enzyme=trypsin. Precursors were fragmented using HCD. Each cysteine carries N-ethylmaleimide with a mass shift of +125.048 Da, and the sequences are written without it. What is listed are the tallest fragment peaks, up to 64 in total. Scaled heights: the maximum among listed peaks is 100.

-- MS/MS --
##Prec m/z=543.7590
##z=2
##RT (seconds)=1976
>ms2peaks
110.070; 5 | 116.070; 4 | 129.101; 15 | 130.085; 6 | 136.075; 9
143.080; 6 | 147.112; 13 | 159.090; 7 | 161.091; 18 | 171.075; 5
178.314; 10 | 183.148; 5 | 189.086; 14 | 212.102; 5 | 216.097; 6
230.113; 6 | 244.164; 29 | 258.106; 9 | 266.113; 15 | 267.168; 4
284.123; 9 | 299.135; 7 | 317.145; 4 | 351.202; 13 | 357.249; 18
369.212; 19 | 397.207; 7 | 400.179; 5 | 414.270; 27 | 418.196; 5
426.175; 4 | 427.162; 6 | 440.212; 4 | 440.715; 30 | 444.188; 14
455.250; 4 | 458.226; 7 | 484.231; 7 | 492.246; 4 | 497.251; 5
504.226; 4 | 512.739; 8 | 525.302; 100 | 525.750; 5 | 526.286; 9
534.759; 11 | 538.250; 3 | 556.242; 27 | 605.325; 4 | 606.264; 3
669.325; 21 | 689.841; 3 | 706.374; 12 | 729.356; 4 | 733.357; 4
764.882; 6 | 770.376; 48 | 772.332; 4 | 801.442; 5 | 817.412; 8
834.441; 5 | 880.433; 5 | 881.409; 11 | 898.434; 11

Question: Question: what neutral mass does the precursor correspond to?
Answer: By the relation M = (m/z − 1.00728) × 2, M is 1085.503 Da.

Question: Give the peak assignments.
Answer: y(1)-H2O at 129.101; y(1)-NH3 at 130.085; y(1) at 147.112; a(2) at 161.091; b(2)-H2O at 171.075; b(2) at 189.086; b(3)-H2O at 299.135; b(3) at 317.145; b(4)-H2O at 400.179; b(4) at 418.196; y(7)-H2O++ at 440.715; internal QTID at 458.226; y(8)-H2O++ at 484.231; y(4)-CH4SO at 492.246; precursor-H2O++ at 534.759; y(4) at 556.242; y(5)-CH4SO at 605.325; y(5) at 669.325; y(6)-CH4SO at 706.374; y(6) at 770.376; y(7)-H2O at 880.433; y(7)-NH3 at 881.409; y(7) at 898.434

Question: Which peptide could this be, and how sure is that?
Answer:
- TSQTIDM[Oxidation]FK [0.99]

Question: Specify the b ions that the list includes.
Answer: b2, b3 and b4.

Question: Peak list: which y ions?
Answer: y1, y4, y5, y6 and y7.

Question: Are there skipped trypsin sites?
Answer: Zero.